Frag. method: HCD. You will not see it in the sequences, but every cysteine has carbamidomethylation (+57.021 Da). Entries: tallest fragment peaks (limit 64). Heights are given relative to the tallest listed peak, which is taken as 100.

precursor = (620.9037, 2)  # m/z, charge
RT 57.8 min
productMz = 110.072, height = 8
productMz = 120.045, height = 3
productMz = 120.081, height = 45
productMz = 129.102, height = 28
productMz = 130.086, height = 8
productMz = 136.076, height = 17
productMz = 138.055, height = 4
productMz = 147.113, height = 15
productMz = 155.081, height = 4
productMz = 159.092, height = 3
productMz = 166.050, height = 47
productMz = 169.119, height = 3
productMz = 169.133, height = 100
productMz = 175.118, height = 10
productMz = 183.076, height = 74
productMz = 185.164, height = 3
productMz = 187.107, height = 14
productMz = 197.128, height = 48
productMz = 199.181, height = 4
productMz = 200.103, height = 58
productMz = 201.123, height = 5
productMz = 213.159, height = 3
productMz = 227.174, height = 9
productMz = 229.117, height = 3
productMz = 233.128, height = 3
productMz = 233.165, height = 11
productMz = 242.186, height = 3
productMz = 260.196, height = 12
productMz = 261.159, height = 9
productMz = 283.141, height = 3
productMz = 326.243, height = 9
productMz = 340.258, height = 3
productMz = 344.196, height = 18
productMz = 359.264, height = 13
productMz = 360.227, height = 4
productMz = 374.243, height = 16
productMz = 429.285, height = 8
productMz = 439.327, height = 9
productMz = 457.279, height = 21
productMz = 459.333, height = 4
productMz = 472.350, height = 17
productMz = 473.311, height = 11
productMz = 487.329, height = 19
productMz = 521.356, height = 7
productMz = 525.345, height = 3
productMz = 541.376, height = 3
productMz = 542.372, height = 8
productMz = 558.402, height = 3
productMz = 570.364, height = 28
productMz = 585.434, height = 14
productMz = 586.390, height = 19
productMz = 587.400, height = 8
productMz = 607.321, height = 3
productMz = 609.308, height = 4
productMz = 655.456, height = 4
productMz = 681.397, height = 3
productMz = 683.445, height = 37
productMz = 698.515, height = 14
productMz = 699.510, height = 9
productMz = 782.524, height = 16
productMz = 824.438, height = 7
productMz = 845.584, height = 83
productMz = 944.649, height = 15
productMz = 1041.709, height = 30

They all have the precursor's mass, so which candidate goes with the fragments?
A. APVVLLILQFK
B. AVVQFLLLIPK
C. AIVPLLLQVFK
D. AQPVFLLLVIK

D, that is, AQPVFLLLVIK. Matched b and y fragment ions: 2 for A, 1 for B, 2 for C and 11 for D.

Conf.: 99%
Marked peaks: 845.584 = y7, 183.076 = b2-NH3, 200.103 = b2, 120.081 = imm F, 683.445 = int. PVFLLL, 1041.709 = y9, 129.102 = y1-H2O, 570.364 = int. PVFLL, 457.279 = int. PVFL, 487.329 = int. FLLL, 344.196 = int. PVF, 472.350 = y4, 374.243 = int. FLL, 147.113 = y1, 944.649 = y8, 585.434 = y5, 698.515 = y6, 359.264 = y3, 260.196 = y2, 473.311 = int. VFLL, 439.327 = int. LLLV, 326.243 = int. LLV, 130.086 = y1-NH3, 521.356 = y9(2+), 360.227 = int. VFL, 340.258 = int. LLL, 242.186 = y2-H2O